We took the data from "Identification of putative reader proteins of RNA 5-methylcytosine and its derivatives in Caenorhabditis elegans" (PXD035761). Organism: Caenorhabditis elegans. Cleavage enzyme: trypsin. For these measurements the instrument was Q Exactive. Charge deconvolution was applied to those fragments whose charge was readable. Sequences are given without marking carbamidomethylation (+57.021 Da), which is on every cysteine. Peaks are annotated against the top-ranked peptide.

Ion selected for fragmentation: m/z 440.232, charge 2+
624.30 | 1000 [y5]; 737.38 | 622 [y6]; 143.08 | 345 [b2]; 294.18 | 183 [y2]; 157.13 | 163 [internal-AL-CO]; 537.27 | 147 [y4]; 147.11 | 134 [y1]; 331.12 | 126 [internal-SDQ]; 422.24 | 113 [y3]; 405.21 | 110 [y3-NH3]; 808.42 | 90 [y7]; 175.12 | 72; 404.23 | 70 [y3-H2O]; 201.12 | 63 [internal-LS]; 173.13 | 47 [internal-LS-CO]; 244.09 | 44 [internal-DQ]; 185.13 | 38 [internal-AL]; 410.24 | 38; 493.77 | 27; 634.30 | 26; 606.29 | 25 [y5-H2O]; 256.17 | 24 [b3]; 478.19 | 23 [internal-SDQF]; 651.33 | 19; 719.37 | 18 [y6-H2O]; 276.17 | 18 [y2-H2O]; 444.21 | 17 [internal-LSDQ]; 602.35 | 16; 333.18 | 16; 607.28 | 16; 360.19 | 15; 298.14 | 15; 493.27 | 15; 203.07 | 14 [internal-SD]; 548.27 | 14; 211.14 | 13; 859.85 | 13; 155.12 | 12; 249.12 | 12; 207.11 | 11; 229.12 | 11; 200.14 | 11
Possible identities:
1) AALSDQFK [high, 99%]
Molecular formula: C39H62N10O13
Explained intensity: 90%
Bonds covered: 7 of 7
From protein: Chitin-binding domain protein cbd-1 (cbd-1, O45599)